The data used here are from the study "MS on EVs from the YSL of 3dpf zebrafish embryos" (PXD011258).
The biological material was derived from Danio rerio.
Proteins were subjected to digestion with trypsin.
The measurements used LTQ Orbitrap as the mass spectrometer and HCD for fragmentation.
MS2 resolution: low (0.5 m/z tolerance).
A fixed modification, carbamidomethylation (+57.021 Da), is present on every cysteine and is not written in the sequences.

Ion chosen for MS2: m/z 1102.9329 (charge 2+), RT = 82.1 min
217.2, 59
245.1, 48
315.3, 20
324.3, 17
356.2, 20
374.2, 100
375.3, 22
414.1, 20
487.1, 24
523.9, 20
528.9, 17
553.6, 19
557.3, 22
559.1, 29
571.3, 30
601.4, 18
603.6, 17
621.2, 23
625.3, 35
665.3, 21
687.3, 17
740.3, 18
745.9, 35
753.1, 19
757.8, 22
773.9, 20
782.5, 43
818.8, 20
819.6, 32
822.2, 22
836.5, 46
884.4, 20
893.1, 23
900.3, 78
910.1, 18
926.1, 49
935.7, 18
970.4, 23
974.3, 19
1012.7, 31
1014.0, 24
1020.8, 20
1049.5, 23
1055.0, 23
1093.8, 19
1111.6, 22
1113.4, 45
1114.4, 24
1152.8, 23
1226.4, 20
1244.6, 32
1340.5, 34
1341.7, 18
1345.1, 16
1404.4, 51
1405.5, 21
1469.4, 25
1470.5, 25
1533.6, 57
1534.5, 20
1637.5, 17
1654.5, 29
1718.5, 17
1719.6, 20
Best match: MIEINAECMNVCDMGM[+15.9949]DR
Match probability: 0.55
Runners-up: MIEINAECMNVCDM[+15.9949]GMDR (0.45)
Organism: Danio rerio
Measured neutral mass: 2203.851 Da
Explained peaks, assuming the first:
m/z 217.2: a2
m/z 245.1: b2
m/z 356.2: b3-H2O
m/z 374.2: b3
m/z 375.3: b3 iso1
m/z 557.3: y9 2+
m/z 601.4: b5
m/z 625.3: y5
m/z 740.3: y6
m/z 900.3: y7
m/z 1093.8: p-H2O 2+
m/z 1113.4: y9
m/z 1114.4: y9 iso1
m/z 1226.4: y10-H2O
m/z 1244.6: y10
m/z 1404.4: y11
m/z 1405.5: y11 iso1
m/z 1533.6: y12
m/z 1534.5: y12 iso1
m/z 1718.5: y14
m/z 1719.6: y14 iso1